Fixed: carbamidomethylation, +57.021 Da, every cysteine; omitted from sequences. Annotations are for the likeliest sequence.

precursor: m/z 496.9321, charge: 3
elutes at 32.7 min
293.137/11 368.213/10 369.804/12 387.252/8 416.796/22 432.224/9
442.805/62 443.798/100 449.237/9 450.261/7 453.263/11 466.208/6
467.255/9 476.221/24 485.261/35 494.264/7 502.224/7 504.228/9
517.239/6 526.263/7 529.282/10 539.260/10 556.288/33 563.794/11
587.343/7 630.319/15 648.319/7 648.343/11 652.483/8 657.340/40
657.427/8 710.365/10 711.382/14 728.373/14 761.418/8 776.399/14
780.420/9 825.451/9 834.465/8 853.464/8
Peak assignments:
m/z 657.340: y5
m/z 556.288: y4
m/z 630.319: b6-H2O
m/z 728.373: y6
m/z 648.343: b6
m/z 710.365: y6-H2O
m/z 539.260: y4-NH3
m/z 449.237: internal TYLA
m/z 467.255: b9^2
m/z 761.418: b7
m/z 494.264: b10-NH3^2
Candidate: KGPTTYLATAFYR (0.90)
Source protein: TonB-dependent receptor (CCNA_00858, A0A0H3C6P3); Residues: 537-549; Protein's organism: Caulobacter vibrioides; Stretches of unproven order: K1-Y6, A10-R13

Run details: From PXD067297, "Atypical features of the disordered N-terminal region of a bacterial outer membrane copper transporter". Species: Caulobacter vibrioides NA1000. Sample details: strain: NA1000; medium: PYE. The peptides come from proteins digested with trypsin. Instrument | timsTOF Pro.